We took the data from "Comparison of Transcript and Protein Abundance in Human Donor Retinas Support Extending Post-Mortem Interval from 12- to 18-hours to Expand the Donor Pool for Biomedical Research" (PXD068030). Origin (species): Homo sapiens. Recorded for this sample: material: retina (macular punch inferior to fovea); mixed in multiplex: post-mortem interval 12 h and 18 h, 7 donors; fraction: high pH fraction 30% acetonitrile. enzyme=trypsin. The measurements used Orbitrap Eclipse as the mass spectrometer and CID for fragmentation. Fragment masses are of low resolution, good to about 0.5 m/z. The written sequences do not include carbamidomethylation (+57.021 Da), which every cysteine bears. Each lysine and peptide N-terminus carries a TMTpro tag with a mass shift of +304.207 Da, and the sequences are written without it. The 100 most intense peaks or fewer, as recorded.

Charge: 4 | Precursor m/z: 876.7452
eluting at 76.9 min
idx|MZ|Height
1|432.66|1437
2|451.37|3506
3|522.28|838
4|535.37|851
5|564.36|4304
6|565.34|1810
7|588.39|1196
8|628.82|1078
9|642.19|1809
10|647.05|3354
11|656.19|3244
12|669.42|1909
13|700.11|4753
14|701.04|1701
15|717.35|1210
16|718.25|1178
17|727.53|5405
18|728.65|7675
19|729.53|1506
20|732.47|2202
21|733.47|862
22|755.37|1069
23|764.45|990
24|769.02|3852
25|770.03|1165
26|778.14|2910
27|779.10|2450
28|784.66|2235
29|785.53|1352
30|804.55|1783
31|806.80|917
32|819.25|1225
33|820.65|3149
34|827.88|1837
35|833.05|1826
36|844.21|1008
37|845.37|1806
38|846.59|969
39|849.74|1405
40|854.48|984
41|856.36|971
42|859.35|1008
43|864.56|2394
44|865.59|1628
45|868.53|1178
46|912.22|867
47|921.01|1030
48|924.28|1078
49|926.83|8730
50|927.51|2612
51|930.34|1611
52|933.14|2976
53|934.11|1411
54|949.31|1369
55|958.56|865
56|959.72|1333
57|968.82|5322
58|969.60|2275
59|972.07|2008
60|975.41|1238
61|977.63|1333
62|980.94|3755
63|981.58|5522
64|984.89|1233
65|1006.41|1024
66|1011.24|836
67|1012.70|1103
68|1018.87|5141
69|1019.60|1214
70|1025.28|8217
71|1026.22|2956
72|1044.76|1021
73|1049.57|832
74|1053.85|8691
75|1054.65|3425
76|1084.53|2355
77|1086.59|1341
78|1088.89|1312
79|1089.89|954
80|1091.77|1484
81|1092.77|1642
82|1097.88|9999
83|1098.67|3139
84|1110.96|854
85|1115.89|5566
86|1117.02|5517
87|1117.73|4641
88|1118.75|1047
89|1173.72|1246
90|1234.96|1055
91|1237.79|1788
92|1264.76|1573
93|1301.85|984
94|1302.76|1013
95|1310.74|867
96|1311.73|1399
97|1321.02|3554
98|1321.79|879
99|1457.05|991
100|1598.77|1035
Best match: LAVEQLQSHPEAQEALGPPLNIHYLK (prob. 99%)
Modified residues: only the fixed ones
Formula: C147[13C]14H257N37[15N]4O45
Intensity explained: 52%
Cleavages seen: 21 of 25
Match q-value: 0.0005
Protein: Cytochrome c oxidase assembly factor 1 homolog (COA1, Q9GZY4)
Organism: Homo sapiens
Order not shown by the fragments: L1-V3, P10-E11, P19-L20
Matched peaks: 451.37 = y1, 564.36 = y2, 565.34 = y2 13C, 588.39 = b3, 656.19 = b9(2+), 700.11 = y16(3+) or y9(2+), 717.35 = b4, 727.53 = y3, 728.65 = y10(2+), 769.02 = b11(2+), 804.55 = b12(2+), 820.65 = y12(2+), 845.37 = b5, 864.56 = y4, 865.59 = y4 13C, 868.53 = b13(2+), 926.83 = b23(3+), 933.14 = b14(2+), 949.31 = y14(2+), 958.56 = b6, 959.72 = b15-H2O(2+) or y5-H2O, 968.82 = b15(2+), 977.63 = y5, 980.94 = b24(3+), 984.89 = y15(2+), 1018.87 = b25(3+), 1025.28 = b16(2+), 1053.85 = b17(2+), 1086.59 = b7, 1091.77 = y6, 1097.88 = y17(2+), 1173.72 = b8, 1301.85 = y8, 1302.76 = y8 13C, 1310.74 = b9, 1321.02 = b22(2+)